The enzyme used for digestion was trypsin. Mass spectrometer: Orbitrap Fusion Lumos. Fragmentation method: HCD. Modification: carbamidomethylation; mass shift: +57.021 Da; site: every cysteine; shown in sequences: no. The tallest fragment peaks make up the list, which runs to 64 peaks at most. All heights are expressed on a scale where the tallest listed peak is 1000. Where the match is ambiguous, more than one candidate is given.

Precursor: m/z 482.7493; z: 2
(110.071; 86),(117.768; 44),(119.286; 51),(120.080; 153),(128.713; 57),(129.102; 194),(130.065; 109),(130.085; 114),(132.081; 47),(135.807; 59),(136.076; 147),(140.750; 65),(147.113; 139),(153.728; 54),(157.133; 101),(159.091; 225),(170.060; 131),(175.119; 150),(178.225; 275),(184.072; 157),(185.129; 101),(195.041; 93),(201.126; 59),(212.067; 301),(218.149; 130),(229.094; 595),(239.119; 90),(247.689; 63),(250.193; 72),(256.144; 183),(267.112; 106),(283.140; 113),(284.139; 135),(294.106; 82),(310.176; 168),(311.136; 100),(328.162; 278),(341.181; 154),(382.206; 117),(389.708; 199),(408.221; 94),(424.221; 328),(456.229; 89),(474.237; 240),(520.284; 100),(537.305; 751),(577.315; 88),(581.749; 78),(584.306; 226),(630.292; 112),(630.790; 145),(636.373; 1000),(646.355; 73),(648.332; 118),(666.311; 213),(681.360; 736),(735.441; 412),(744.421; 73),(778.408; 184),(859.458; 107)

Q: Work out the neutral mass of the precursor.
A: Evaluating 2 × (m/z − 1.00728) gives 963.484 Da.

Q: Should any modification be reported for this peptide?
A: Modifications to report: none.

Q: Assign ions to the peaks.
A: [(681.360, "y7"), (474.237, "parent-NH3++"), (584.306, "y6"), (159.091, "imm W"), (389.708, "y8++"), (129.102, "y1-H2O"), (778.408, "y8"), (256.144, "a2"), (341.181, "y7++"), (147.113, "y1"), (284.139, "b2"), (218.149, "y2"), (130.085, "y1-NH3"), (201.126, "y2-NH3")]

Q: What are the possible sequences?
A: WPPPPGDAK
Assignment confidence: near certain
Another precursor seems to contribute: NNVVINYK [z=2] - b2 229.094, y2 310.176, b3 328.162, y3 424.221, y4 537.305, y5 636.373, y6 735.441